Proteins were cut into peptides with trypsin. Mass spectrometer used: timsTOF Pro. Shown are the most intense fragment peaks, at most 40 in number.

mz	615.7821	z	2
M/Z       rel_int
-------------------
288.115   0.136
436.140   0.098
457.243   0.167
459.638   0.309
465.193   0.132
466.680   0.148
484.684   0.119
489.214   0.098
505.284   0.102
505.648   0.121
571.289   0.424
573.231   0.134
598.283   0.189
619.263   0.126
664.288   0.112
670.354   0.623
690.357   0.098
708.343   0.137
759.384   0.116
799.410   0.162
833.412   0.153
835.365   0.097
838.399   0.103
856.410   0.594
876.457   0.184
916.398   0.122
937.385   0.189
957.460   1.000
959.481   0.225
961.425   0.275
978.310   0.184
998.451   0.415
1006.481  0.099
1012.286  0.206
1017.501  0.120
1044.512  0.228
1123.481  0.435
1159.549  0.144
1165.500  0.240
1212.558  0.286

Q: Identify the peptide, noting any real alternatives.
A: AN(deam)STGEVNYFK, 95%

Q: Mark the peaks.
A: 957.460 = y8 | 670.354 = y5 | 856.410 = y7 | 571.289 = y4 | 1044.512 = y9 | 937.385 = b9 | 457.243 = y3 | 799.410 = y6 | 1159.549 = y10 | 838.399 = y7-H2O

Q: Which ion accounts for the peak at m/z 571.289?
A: m/z 571.289 is y4: the last 4 residues (NYFK), charge 1+.

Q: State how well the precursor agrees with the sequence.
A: Theoretical m/z 615.7855; mass error -5.5 ppm.

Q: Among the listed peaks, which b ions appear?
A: b9.